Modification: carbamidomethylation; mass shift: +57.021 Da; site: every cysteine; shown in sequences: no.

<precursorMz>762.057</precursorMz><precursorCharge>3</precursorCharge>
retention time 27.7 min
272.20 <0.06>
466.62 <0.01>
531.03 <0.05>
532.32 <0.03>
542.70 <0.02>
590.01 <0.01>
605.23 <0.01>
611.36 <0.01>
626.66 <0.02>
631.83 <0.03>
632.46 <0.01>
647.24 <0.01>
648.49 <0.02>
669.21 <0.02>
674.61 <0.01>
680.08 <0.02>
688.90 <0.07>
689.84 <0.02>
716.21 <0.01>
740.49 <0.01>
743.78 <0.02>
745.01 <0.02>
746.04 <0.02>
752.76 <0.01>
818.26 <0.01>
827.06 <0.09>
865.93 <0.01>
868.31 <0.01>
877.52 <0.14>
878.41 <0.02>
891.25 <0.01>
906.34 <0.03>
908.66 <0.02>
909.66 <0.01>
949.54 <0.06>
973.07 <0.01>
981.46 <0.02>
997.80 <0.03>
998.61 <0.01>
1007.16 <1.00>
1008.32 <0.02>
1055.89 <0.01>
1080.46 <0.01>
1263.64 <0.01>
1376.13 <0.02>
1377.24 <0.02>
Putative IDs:
1) KLKTDYGQEEAIYLTGSDPR (confidence 99%)
Mods: none
Elemental formula: C100H158N26O35
Calculated mass: 2283.1383 Da
Bonds covered: 6 of 19
Protein: Glutamate synthase (NADH) small subunit (C8U37_10540, A0A2T5IMU9)
Protein positions: 343-362
Protein's organism: Trichococcus patagoniensis
Neutral mass: 2283.149 Da
Annotation: 272.20 = y2, 531.03 = y5, 532.32 = b9^2+, 688.90 = b12^2+, 745.01 = y7, 827.06 = b14^2+, 877.52 = b15^2+, 997.80 = b18-18^2+, 1007.16 = b18^2+

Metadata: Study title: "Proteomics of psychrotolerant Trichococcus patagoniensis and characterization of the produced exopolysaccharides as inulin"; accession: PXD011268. The biological source of the sample is Trichococcus patagoniensis. Sample conditions: strain: DSM 18806T; material: cells; treatment: growth at 30 °C; extract: French press lysate, in-gel tryptic digest; fraction: gel slice b. enzyme=trypsin. Precursors were fragmented using CID; instrument: LTQ Orbitrap. Fragment tolerance: 0.5 m/z.